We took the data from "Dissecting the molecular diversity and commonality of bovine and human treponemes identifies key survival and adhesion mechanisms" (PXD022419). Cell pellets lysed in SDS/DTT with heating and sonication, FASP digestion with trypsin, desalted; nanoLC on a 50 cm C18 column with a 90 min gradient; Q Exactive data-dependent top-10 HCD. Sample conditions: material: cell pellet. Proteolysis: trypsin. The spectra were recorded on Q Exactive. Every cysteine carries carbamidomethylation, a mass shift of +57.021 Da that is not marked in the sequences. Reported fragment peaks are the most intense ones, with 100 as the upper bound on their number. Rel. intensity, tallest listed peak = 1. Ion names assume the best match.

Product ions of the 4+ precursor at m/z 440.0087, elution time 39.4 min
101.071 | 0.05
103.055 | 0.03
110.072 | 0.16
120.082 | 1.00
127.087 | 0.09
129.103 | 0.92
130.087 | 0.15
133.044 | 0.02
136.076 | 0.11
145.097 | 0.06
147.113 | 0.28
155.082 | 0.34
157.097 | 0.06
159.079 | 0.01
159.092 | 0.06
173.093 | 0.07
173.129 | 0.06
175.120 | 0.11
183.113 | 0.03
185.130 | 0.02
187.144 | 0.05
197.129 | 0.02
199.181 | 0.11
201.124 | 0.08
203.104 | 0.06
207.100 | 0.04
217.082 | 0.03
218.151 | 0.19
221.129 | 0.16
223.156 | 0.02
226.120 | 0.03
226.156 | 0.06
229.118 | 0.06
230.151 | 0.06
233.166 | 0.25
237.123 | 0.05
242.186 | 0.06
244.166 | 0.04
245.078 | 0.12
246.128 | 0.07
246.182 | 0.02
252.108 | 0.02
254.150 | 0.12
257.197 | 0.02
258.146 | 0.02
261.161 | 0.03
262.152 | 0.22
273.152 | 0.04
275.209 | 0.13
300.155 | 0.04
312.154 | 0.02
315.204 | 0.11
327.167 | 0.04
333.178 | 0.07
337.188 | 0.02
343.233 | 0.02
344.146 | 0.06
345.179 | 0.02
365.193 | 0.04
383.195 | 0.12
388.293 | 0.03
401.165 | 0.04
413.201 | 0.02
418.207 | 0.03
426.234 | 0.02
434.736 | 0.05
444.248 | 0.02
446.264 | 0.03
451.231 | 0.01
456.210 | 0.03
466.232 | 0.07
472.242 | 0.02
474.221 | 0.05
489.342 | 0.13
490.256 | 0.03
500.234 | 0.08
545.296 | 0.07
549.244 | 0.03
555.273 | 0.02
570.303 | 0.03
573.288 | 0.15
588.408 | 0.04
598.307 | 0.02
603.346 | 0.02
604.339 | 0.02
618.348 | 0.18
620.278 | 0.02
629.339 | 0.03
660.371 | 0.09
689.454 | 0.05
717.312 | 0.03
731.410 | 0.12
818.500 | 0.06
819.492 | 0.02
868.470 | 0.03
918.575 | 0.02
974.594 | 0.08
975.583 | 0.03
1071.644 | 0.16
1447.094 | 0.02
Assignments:
147.11	y1 +K
275.21	y2 +K
388.29	y3 +L
489.34	y4 +T
588.41	y5 +V
689.45	y6 +T
818.50	y7 +E
974.59	y9 +GV
1071.64	y10 +P
230.15	b2 +TK
345.18	b3 +D
173.09	b3++
474.22	b4 +E
573.29	b5 +V
129.10	y1-H2O
130.09	y1-NH3
257.20	y2-H2O
327.17	b3-H2O
456.21	b4-H2O
555.27	b5-H2O
545.30	a5
What it could be:
* TKDEVLPGVETVTLKK | confident
Mods: none
Monoisotopic mass: 1755.9982 Da
Matched intensity: 31%
Bonds covered: 13 of 15
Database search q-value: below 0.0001
Source protein: LapA family protein (TPHV1_320015, A0A0B7GXU3)
Residues whose order the peaks leave open: T1-K2, G8-V9